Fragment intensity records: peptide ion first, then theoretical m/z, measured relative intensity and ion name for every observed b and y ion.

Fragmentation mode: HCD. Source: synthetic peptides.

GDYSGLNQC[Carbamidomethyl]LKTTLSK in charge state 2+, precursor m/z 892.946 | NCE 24
m/z: 147.113, ab: 150, assignment: y1
m/z: 173.056, ab: 10, assignment: b2
m/z: 234.145, ab: 520, assignment: y2
m/z: 336.119, ab: 90, assignment: b3
m/z: 347.229, ab: 180, assignment: y3
m/z: 423.151, ab: 80, assignment: b4
m/z: 448.277, ab: 190, assignment: y4
m/z: 480.173, ab: 80, assignment: b5
m/z: 549.324, ab: 320, assignment: y5
m/z: 593.257, ab: 160, assignment: b6
m/z: 596.821, ab: 90, assignment: y10^2+
m/z: 653.363, ab: 100, assignment: y11^2+
m/z: 669.311, ab: 10, assignment: b12^2+
m/z: 677.419, ab: 210, assignment: y6
m/z: 681.874, ab: 250, assignment: y12^2+
m/z: 707.299, ab: 50, assignment: b7
m/z: 725.390, ab: 400, assignment: y13^2+
m/z: 776.377, ab: 40, assignment: b14^2+
m/z: 790.503, ab: 110, assignment: y7
m/z: 806.922, ab: 1000, assignment: y14^2+
m/z: 819.893, ab: 50, assignment: b15^2+
m/z: 835.358, ab: 80, assignment: b8
m/z: 864.435, ab: 50, assignment: y15^2+
m/z: 950.534, ab: 240, assignment: y8
m/z: 995.389, ab: 30, assignment: b9
m/z: 1078.593, ab: 130, assignment: y9
m/z: 1108.473, ab: 60, assignment: b10
m/z: 1192.635, ab: 370, assignment: y10
m/z: 1236.568, ab: 50, assignment: b11
m/z: 1305.719, ab: 50, assignment: y11
m/z: 1337.615, ab: 60, assignment: b12
m/z: 1362.741, ab: 120, assignment: y12
m/z: 1438.663, ab: 60, assignment: b13
m/z: 1449.773, ab: 50, assignment: y13
m/z: 1551.747, ab: 130, assignment: b14
m/z: 1638.779, ab: 40, assignment: b15

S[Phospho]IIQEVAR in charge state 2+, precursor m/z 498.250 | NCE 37
m/z: 175.119, ab: 500, assignment: y1
m/z: 246.156, ab: 140, assignment: y2
m/z: 281.090, ab: 50, assignment: b2
m/z: 345.224, ab: 240, assignment: y3
m/z: 474.267, ab: 470, assignment: y4
m/z: 602.326, ab: 1000, assignment: y5
m/z: 715.410, ab: 650, assignment: y6
m/z: 828.494, ab: 50, assignment: y7

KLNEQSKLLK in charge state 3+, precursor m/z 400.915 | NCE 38
m/z: 147.113, ab: 1000, assignment: y1
m/z: 242.186, ab: 200, assignment: b2
m/z: 260.197, ab: 500, assignment: y2
m/z: 356.229, ab: 100, assignment: b3
m/z: 373.281, ab: 300, assignment: y3
m/z: 485.272, ab: 167, assignment: b4
m/z: 501.376, ab: 100, assignment: y4
m/z: 588.408, ab: 200, assignment: y5
m/z: 613.330, ab: 33, assignment: b5
m/z: 700.362, ab: 200, assignment: b6
m/z: 716.466, ab: 100, assignment: y6
m/z: 828.457, ab: 67, assignment: b7
m/z: 845.509, ab: 100, assignment: y7
m/z: 959.552, ab: 67, assignment: y8

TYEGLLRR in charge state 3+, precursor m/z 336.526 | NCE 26
m/z: 175.119, ab: 60, assignment: y1
m/z: 265.118, ab: 60, assignment: b2
m/z: 307.708, ab: 250, assignment: y5^2+
m/z: 372.230, ab: 1000, assignment: y6^2+
m/z: 444.304, ab: 10, assignment: y3
m/z: 453.761, ab: 870, assignment: y7^2+
m/z: 614.410, ab: 20, assignment: y5

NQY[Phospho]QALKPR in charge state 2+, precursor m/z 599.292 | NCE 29
m/z: 175.119, ab: 180, assignment: y1
m/z: 243.109, ab: 370, assignment: b2
m/z: 272.172, ab: 1000, assignment: y2
m/z: 400.267, ab: 580, assignment: y3
m/z: 486.138, ab: 170, assignment: b3
m/z: 513.351, ab: 190, assignment: y4
m/z: 542.271, ab: 100, assignment: y8^2+
m/z: 584.388, ab: 290, assignment: y5
m/z: 614.197, ab: 70, assignment: b4
m/z: 685.234, ab: 290, assignment: b5
m/z: 712.446, ab: 330, assignment: y6
m/z: 798.318, ab: 200, assignment: b6
m/z: 955.476, ab: 840, assignment: y7

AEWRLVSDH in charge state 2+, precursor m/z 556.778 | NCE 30
m/z: 156.077, ab: 1000, assignment: y1
m/z: 201.087, ab: 120, assignment: b2
m/z: 271.104, ab: 170, assignment: y2
m/z: 358.136, ab: 330, assignment: y3
m/z: 456.738, ab: 740, assignment: y7^2+
m/z: 521.259, ab: 120, assignment: y8^2+
m/z: 543.267, ab: 60, assignment: b4
m/z: 570.288, ab: 70, assignment: y5
m/z: 656.352, ab: 70, assignment: b5
m/z: 726.389, ab: 30, assignment: y6
m/z: 755.420, ab: 250, assignment: b6
m/z: 842.452, ab: 120, assignment: b7
m/z: 912.469, ab: 110, assignment: y7
m/z: 957.479, ab: 940, assignment: b8

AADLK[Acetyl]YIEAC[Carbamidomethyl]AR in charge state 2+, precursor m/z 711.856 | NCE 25
m/z: 143.081, ab: 20, assignment: b2
m/z: 175.119, ab: 50, assignment: y1
m/z: 246.156, ab: 40, assignment: y2
m/z: 258.108, ab: 230, assignment: b3
m/z: 371.193, ab: 110, assignment: b4
m/z: 406.187, ab: 100, assignment: y3
m/z: 477.224, ab: 210, assignment: y4
m/z: 526.763, ab: 90, assignment: y8^2+
m/z: 541.298, ab: 290, assignment: b5
m/z: 583.305, ab: 120, assignment: y9^2+
m/z: 606.266, ab: 370, assignment: y5
m/z: 640.819, ab: 40, assignment: y10^2+
m/z: 704.361, ab: 170, assignment: b6
m/z: 719.350, ab: 420, assignment: y6
m/z: 817.445, ab: 90, assignment: b7
m/z: 882.414, ab: 1000, assignment: y7
m/z: 946.488, ab: 50, assignment: b8
m/z: 1017.525, ab: 30, assignment: b9
m/z: 1052.519, ab: 470, assignment: y8
m/z: 1165.603, ab: 30, assignment: y9
m/z: 1177.556, ab: 10, assignment: b10
m/z: 1280.630, ab: 40, assignment: y10

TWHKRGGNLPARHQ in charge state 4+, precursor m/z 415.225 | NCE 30
m/z: 147.076, ab: 250, assignment: y1
m/z: 284.135, ab: 50, assignment: y2
m/z: 288.134, ab: 110, assignment: b2
m/z: 304.667, ab: 310, assignment: y5^2+
m/z: 383.209, ab: 50, assignment: b10^3+
m/z: 411.902, ab: 90, assignment: y11^3+
m/z: 425.193, ab: 40, assignment: b3
m/z: 440.236, ab: 70, assignment: y3
m/z: 457.589, ab: 1000, assignment: y12^3+
m/z: 458.922, ab: 70, assignment: b12^3+
m/z: 469.241, ab: 250, assignment: b8^2+
m/z: 475.252, ab: 80, assignment: y9^2+
m/z: 504.608, ab: 220, assignment: b13^3+
m/z: 511.274, ab: 230, assignment: y4
m/z: 519.615, ab: 280, assignment: y13^3+
m/z: 525.783, ab: 120, assignment: b9^2+
m/z: 553.302, ab: 90, assignment: y10^2+
m/z: 608.326, ab: 770, assignment: y5
m/z: 617.350, ab: 210, assignment: y11^2+
m/z: 685.879, ab: 110, assignment: y12^2+
m/z: 687.879, ab: 90, assignment: b12^2+

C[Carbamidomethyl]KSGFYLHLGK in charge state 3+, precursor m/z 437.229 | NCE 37
m/z: 147.113, ab: 370, assignment: y1
m/z: 204.134, ab: 800, assignment: y2
m/z: 217.097, ab: 20, assignment: b4^2+
m/z: 227.642, ab: 360, assignment: y4^2+
m/z: 284.184, ab: 50, assignment: y5^2+
m/z: 289.133, ab: 280, assignment: b2
m/z: 290.631, ab: 20, assignment: b5^2+
m/z: 317.218, ab: 1000, assignment: y3
m/z: 365.716, ab: 80, assignment: y6^2+
m/z: 372.163, ab: 30, assignment: b6^2+
m/z: 376.165, ab: 90, assignment: b3
m/z: 433.186, ab: 100, assignment: b4
m/z: 439.250, ab: 70, assignment: y7^2+
m/z: 454.277, ab: 930, assignment: y4
m/z: 467.761, ab: 50, assignment: y8^2+
m/z: 497.234, ab: 20, assignment: b8^2+
m/z: 511.277, ab: 20, assignment: y9^2+
m/z: 567.361, ab: 480, assignment: y5
m/z: 580.255, ab: 270, assignment: b5
m/z: 730.425, ab: 350, assignment: y6
m/z: 743.318, ab: 140, assignment: b6
m/z: 856.402, ab: 110, assignment: b7
m/z: 877.493, ab: 40, assignment: y7
m/z: 934.515, ab: 40, assignment: y8
m/z: 1021.547, ab: 20, assignment: y9

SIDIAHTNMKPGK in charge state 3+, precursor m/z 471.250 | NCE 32
m/z: 147.113, ab: 70, assignment: y1
m/z: 201.123, ab: 510, assignment: b2
m/z: 204.134, ab: 110, assignment: y2
m/z: 301.187, ab: 720, assignment: y3
m/z: 316.150, ab: 70, assignment: b3
m/z: 429.282, ab: 70, assignment: y4
m/z: 456.740, ab: 360, assignment: y8^2+
m/z: 492.258, ab: 310, assignment: y9^2+
m/z: 548.800, ab: 140, assignment: y10^2+
m/z: 560.323, ab: 30, assignment: y5
m/z: 606.314, ab: 1000, assignment: y11^2+
m/z: 662.856, ab: 40, assignment: y12^2+
m/z: 674.365, ab: 100, assignment: y6
m/z: 775.413, ab: 310, assignment: y7
m/z: 912.472, ab: 170, assignment: y8
m/z: 983.509, ab: 90, assignment: y9

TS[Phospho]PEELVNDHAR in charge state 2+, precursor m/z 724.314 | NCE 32
m/z: 175.119, ab: 120, assignment: y1
m/z: 246.156, ab: 120, assignment: y2
m/z: 269.053, ab: 90, assignment: b2
m/z: 383.215, ab: 520, assignment: y3
m/z: 477.244, ab: 50, assignment: y8^2+
m/z: 495.149, ab: 30, assignment: b4
m/z: 498.242, ab: 160, assignment: y4
m/z: 590.291, ab: 540, assignment: y10^2+
m/z: 612.285, ab: 780, assignment: y5
m/z: 624.191, ab: 20, assignment: b5
m/z: 711.353, ab: 1000, assignment: y6
m/z: 824.437, ab: 700, assignment: y7
m/z: 953.480, ab: 690, assignment: y8
m/z: 1082.522, ab: 550, assignment: y9
m/z: 1179.575, ab: 170, assignment: y10

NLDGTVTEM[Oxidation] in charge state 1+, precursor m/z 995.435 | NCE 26
m/z: 166.053, ab: 325, assignment: y1
m/z: 228.134, ab: 217, assignment: b2
m/z: 295.096, ab: 277, assignment: y2
m/z: 343.161, ab: 96, assignment: b3
m/z: 396.144, ab: 1000, assignment: y3
m/z: 400.183, ab: 96, assignment: b4
m/z: 495.212, ab: 675, assignment: y4
m/z: 501.230, ab: 482, assignment: b5
m/z: 596.260, ab: 145, assignment: y5
m/z: 600.299, ab: 639, assignment: b6
m/z: 653.281, ab: 277, assignment: y6
m/z: 701.346, ab: 458, assignment: b7
m/z: 768.308, ab: 277, assignment: y7
m/z: 830.389, ab: 470, assignment: b8
m/z: 881.392, ab: 96, assignment: y8